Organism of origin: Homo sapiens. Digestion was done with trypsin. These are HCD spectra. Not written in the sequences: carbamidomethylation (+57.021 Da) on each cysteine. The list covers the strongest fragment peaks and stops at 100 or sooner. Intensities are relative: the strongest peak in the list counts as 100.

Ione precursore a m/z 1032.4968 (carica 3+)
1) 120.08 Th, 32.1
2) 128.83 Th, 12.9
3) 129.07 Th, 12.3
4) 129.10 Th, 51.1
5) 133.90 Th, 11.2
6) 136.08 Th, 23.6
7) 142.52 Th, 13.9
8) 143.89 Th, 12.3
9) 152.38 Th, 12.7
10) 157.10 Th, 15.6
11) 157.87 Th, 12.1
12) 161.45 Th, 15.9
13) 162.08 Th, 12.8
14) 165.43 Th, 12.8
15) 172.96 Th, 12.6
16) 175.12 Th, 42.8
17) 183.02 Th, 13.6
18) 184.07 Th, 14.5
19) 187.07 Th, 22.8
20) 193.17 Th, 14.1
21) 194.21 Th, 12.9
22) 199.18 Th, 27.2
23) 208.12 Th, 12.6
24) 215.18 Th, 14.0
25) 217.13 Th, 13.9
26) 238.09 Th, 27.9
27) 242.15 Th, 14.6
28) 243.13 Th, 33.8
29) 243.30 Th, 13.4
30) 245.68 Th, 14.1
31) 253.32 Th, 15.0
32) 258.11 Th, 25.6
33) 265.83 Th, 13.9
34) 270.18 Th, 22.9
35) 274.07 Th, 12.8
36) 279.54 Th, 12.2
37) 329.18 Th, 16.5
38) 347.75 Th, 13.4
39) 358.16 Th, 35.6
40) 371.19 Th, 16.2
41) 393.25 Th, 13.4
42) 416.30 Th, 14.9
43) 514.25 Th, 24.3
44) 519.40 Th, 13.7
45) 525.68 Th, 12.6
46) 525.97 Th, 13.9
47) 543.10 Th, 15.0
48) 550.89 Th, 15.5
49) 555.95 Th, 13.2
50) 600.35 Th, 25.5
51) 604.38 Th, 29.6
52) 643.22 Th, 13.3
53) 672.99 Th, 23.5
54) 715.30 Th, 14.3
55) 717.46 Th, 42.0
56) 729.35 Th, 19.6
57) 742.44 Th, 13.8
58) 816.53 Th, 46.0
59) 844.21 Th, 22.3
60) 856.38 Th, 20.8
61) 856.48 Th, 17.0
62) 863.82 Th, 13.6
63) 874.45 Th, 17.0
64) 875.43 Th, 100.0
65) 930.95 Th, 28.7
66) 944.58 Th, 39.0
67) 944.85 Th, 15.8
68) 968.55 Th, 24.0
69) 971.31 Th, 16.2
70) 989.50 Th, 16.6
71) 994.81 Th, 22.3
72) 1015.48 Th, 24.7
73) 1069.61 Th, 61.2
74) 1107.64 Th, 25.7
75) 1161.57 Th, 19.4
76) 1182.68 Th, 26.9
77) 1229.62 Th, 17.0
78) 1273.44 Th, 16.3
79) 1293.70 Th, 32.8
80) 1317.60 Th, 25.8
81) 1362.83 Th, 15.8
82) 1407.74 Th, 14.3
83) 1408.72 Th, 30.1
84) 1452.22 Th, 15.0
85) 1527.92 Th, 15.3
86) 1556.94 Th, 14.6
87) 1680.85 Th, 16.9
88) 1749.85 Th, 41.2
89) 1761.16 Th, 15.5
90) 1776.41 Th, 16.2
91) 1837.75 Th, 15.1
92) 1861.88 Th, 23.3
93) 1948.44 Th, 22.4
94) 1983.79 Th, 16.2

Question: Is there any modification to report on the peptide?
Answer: Yes. What should be reported: carbamylation on the N-terminus.

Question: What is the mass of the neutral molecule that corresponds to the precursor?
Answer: 3094.469 Da = 3 × (m/z − 1.00728).

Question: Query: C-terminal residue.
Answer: Arginine, written R.

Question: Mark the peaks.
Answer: 120.08: immonium F | 129.10: a1 | 136.08: immonium Y | 157.10: b1 | 175.12: y1 | 270.18: b2 | 358.16: int(LED) | 371.19: int(LQE) | 416.30: y3 | 514.25: b4 | 604.38: y5 | 643.22: int(PDEDDA) | 717.46: y6 | 816.53: y7 | 875.43: y15(2+) | 930.95: y16-H2O(2+) | 944.58: y8 | 1107.64: y9 | 1293.70: y11 | 1408.72: y12 | 1749.85: y15 | 1861.88: y16-NH3

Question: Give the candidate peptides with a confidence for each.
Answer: [Carbamyl]-LLEDFLQEGEEPDEDDAYQVLSTLKR
Confidence in the match: 99%